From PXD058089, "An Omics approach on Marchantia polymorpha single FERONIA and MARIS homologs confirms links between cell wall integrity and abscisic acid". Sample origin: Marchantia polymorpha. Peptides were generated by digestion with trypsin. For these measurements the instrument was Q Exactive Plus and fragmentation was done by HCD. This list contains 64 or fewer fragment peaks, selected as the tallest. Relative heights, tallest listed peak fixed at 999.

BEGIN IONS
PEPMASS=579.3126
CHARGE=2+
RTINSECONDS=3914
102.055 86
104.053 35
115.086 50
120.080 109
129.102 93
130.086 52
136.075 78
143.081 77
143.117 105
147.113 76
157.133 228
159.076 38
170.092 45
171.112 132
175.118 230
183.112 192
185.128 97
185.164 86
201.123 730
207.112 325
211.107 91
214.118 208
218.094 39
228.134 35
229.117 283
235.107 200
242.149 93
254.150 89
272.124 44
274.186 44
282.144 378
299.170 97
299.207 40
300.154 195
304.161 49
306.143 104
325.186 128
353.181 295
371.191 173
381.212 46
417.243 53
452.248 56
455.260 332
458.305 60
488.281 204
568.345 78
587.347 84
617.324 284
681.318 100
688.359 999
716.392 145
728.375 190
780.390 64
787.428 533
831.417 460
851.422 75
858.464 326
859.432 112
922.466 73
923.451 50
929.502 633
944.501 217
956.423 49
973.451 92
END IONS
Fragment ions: a1 102.055, AA-28 internal 115.086, AA internal 143.081, VA-28 internal 143.117, AL-28 internal 157.133, VA internal 171.112, y1 175.118, AL internal 185.128, a2 201.123, b2-18 211.107, b2 229.117, VAA internal 242.149, AEA internal 272.124, b3-18 282.144, b3 300.154, y2 304.161, b4-18 353.181, b4 371.191, y3 417.243, b5-18 452.248, y4 488.281, y5 617.324, y6 688.359, y7 787.428, y8 858.464, y9 929.502
Interpretation: EVAAVAEALER
Confidence in the match: 99%
Modified residues: none
Elemental formula: C49H84N14O18
Monoisotopic mass: 1156.6088 Da
Error: +1.6 ppm
Share of listed intensity explained: 60%
Bond coverage: 9 of 10
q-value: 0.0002
Organism: Marchantia polymorpha
Precursor neutral mass: 1156.611 Da
Order not fixed by the main ion series: E1-V2
Another precursor seems to contribute: GGVIDEEALVR (2+), giving b3 214.118, y2 274.186, y4 458.305, y5 587.347, y6 716.392, y7 831.417, y8 944.501